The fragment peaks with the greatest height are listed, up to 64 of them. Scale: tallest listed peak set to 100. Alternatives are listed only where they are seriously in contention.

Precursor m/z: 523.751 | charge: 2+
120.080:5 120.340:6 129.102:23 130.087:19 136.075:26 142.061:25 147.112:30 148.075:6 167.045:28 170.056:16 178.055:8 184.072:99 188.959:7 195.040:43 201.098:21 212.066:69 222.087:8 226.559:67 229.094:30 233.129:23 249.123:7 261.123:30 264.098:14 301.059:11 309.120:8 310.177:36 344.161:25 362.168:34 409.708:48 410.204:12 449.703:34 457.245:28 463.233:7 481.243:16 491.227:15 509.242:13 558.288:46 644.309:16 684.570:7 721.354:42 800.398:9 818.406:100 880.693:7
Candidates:
1. NNPYTFYK (99%)
Elemental formula: C50H67N11O14
Calculated monoisotopic mass: 1045.4869 Da
Bonds covered: 6 of 7
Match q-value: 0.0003
Taxon: Fervidobacterium gondwanense
Neutral mass: 1045.487 Da
Order not fixed by the main ion series: none
Identified fragments: 147.112 (y1) | 310.177 (y2) | 457.245 (y3) | 558.288 (y4) | 721.354 (y5) | 818.406 (y6) | 409.708 (y6++) | 229.094 (b2) | 129.102 (y1-H2O) | 130.087 (y1-NH3) | 800.398 (y6-H2O) | 212.066 (b2-NH3) | 309.120 (b3-NH3) | 201.098 (a2) | 233.129 (PY-CO internal) | 249.123 (TF internal) | 261.123 (PY internal) | 344.161 (PYT-H2O internal) | 362.168 (PYT internal) | 509.242 (PYTF internal) | 120.080 (imm F) | 136.075 (imm Y)

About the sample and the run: This sample is of Fervidobacterium gondwanense DSM 13020 origin. Conditions of this sample: strain: DSM 13020; genome: CP126501. The digestion used trypsin. What were the spectra measured on? Orbitrap Exploris 480.